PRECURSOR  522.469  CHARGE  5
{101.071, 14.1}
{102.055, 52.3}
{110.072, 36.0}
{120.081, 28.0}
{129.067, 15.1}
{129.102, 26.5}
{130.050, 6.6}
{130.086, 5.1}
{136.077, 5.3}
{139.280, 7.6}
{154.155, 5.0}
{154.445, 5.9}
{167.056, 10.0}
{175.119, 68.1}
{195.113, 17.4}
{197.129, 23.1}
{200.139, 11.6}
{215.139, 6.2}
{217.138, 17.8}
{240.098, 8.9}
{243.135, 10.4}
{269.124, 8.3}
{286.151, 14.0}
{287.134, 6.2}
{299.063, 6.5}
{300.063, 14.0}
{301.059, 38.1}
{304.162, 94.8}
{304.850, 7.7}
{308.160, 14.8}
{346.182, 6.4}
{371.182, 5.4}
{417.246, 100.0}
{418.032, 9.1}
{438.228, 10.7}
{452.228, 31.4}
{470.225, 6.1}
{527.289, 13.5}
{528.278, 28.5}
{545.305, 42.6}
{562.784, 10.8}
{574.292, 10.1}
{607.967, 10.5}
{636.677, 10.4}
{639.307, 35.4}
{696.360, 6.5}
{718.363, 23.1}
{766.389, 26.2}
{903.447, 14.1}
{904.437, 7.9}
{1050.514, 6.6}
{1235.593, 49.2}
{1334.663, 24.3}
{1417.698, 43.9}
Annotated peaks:
- 175.119: y1 +R
- 304.162: y2 +E
- 417.246: y3 +I
- 545.305: y4 +Q
- 766.389: b6
- 903.447: b7 +H
- 452.228: b7^2
- 1050.514: b8 +F
- 1235.593: b10 +GQ
- 1334.663: b11 +V
- 718.363: b12^2 +T
- 607.967: b15^3 +KEE
- 286.151: y2-18
- 287.134: y2-17
- 527.289: y4-18
- 528.278: y4-17
- 1417.698: b12-18
- 215.139: internal EL-28
- 243.135: internal EL
- 101.071: immonium Q
- 102.055: immonium E
- 110.072: immonium H
- 120.081: immonium F
Top hit: LRFDFSHFGQVTKEELEQIER
Confidence: 99%
Competing matches: n/a
PTMs: none
Elemental formula: C117H178N32O36
Theoretical neutral mass: 2607.3082 Da
Explained intensity: 67%
Protein: Alanine--tRNA ligase (alaS, O34526)
Protein positions: 596-616
Taxon: Bacillus subtilis
Neutral mass: 2607.309 Da
Stretches of unproven order: L1-S6, G9-Q10, K13-E15, L16-E17

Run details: In terms of species, the sample is from Bacillus subtilis subsp. subtilis str. 168. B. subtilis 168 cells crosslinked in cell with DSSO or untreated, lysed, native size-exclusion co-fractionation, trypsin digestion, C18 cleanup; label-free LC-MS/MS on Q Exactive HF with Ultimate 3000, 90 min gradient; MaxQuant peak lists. The sample: strain: 168. Proteins were digested with trypsin.